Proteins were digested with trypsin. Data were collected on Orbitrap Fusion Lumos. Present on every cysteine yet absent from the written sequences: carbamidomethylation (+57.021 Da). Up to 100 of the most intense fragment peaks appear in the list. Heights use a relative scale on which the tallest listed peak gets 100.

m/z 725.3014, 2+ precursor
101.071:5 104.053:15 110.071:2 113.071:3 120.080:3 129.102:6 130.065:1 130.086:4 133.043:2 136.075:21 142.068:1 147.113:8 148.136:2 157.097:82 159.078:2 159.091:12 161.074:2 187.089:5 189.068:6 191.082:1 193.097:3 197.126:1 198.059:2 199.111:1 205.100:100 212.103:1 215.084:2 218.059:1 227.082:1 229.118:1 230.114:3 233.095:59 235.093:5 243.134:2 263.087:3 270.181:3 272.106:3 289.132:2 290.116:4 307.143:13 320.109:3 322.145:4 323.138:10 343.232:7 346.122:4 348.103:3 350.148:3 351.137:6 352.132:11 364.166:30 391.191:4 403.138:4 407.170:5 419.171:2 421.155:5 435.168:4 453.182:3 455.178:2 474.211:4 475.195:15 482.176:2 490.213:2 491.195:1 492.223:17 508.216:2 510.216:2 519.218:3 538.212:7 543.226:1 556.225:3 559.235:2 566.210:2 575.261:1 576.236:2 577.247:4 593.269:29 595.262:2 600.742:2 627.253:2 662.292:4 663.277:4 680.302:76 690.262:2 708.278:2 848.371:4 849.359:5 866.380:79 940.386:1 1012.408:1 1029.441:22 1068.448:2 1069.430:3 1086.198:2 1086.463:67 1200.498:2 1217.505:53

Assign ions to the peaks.
147.113 y(1) +K, 307.143 y(2) +C, 364.166 y(3) +G, 492.223 y(4) +Q, 593.269 y(5) +T, 680.302 y(6) +S, 866.380 y(7) +W, 1029.441 y(8) +Y, 1086.463 y(9) +G, 1217.505 y(10) +M, 233.095 b(2) +TM, 421.155 b(4) +MG, 129.102 y(1)-H2O, 130.086 y(1)-NH3, 289.132 y(2)-H2O, 290.116 y(2)-NH3, 474.211 y(4)-H2O, 475.195 y(4)-NH3, 575.261 y(5)-H2O, 662.292 y(6)-H2O, 663.277 y(6)-NH3, 848.371 y(7)-H2O, 849.359 y(7)-NH3, 1012.408 y(8)-NH3, 600.742 y(10)-NH3(2+), 215.084 b(2)-H2O, 346.122 b(3)-H2O, 566.210 b(5)-H2O, 205.100 a(2), 161.074 int(MG-CO), 189.068 int(MG), 212.103 int(TQ-H2O), 218.059 int(GC), 230.114 int(TQ), 235.093 int(MM-CO), 263.087 int(MM), 320.109 int(MMG), 350.148 int(YW), 352.132 int(MGY), 407.170 int(GYW), 538.212 int(MGYW), 101.071 Q immonium, 104.053 M immonium, 133.043 C(cam) immonium, 136.075 Y immonium, 159.091 W immonium

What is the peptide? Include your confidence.
1) TMMGYWSTQGCK (prob. 0.99)

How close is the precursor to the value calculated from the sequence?
Calc. m/z 725.3016, error -0.3 ppm.

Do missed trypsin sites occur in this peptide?
It has none.

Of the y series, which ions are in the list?
y1, y2, y3, y4, y5, y6, y7, y8, y9 and y10.

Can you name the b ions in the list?
b2 and b4.